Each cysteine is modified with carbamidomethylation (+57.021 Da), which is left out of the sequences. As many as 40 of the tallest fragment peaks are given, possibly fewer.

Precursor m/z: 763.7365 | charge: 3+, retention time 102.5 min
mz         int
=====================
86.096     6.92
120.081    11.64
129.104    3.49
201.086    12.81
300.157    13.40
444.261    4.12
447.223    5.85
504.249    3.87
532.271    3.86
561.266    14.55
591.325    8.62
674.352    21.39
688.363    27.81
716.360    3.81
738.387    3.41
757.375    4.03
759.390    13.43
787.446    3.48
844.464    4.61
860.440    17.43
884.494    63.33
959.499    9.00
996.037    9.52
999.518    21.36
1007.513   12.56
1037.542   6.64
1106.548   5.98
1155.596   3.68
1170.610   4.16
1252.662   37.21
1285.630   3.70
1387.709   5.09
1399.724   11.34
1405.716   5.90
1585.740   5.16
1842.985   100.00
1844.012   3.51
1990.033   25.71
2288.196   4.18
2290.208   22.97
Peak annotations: y4 (504.249) | y5 +G (561.266) | y6 +L (674.352) | y7 +I (787.446) | y8 +P (884.494) | y9 +D (999.518) | y11 +GV (1155.596) | y12 +P (1252.662) | y13 +F (1399.724) | y17 (1842.985) | y18 +F (1990.033) | b2 +EA (201.086) | b3 +V (300.157) | b4 +F (447.223) | b9 (1037.542) | b13 (1405.716) | y1-H2O (129.104) | b13-H2O (1387.709) | internal PFAK (444.261) | internal PFAKF (591.325) | imm(L/I) (86.096) | imm(F) (120.081)
Candidate peptides:
#1 EAVFPFAKFPGVDPILGPEMK	very high, 99%
PTMs: none; Chemical formula: C110H165N23O28S; Calculated mass: 2288.1915 Da; Precursor error: -1.7 ppm; Cleavages seen: 12 of 20; Species: Pseudomonas fluorescens; Order not shown by the fragments: E1-A2, P5-K8, G11-V12, P18-K21

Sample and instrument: The sample derives from Pseudomonas fluorescens. Sample conditions: material: cells; medium: BHI broth; time: 24 h growth; extract: whole-cell lysate, tryptic digest. Digestion: trypsin. Data were collected on TripleTOF 6600.